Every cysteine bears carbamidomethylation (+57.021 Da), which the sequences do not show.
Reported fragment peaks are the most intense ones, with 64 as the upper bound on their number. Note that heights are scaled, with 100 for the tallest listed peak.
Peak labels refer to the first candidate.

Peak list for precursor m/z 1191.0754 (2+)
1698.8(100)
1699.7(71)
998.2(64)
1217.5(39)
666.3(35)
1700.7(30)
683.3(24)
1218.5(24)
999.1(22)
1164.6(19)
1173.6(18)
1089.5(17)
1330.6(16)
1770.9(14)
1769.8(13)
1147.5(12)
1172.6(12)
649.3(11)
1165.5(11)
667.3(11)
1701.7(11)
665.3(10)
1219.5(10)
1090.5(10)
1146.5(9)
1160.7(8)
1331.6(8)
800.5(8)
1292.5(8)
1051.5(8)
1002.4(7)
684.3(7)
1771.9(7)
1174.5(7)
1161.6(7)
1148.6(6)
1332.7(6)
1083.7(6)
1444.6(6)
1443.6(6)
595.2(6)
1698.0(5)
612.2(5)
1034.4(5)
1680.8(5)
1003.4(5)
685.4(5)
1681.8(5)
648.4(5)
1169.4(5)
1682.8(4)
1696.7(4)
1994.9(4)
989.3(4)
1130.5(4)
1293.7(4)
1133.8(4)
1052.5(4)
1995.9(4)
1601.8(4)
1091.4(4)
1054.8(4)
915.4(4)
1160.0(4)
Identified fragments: b6-NH3 = 595.2; b6 = 612.2; b7-H2O = 665.3; y13++ or b7-NH3 = 666.3; b7 = 683.3; b7 isotope = 684.3; y7 = 800.5; y8 = 915.4; y20++ = 998.2; y9 = 1002.4; y9 isotope = 1003.4; b11-NH3 = 1034.4; b11 = 1051.5; b11 isotope = 1052.5; y22++ = 1083.7; y10 = 1089.5; y10 isotope = 1090.5; b12-H2O = 1146.5; b12-NH3 = 1147.5; b12-NH3 isotope = 1148.6; y11 = 1160.7; y11 isotope = 1161.6; b12 = 1164.6; b12 isotope = 1165.5; y12 = 1217.5; y12 isotope = 1218.5; b14 = 1292.5; b14 isotope = 1293.7; y13 = 1330.6; y13 isotope = 1331.6; y14 = 1443.6; y14 isotope = 1444.6; y16 = 1601.8; y17-H2O = 1680.8; b18 = 1696.7; y17 = 1698.8; y17 isotope = 1699.7; y18 = 1769.8; y18 isotope = 1770.9; y20 = 1994.9; y20 isotope = 1995.9
First choice: NTGNPQAPGTLIGASSDDDNLPVK
Probability: 99%
Modified residues: none | Chemical formula: C99H161N29O39 | Calculated monoisotopic mass: 2380.1506 Da | Precursor mass error: -6.0 ppm | Matched intensity: 76% | Bonds covered: 14 of 23 | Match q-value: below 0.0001 | Precursor neutral mass: 2380.136 Da | Order not fixed by the main ion series: N1-T2, G3-N4, P5-Q6, G9-T10, D19-K24

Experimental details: The protein sample was treated with trypsin for digestion. The data come from LTQ Orbitrap Velos. The fragment scans are low resolution (about ±0.5 m/z).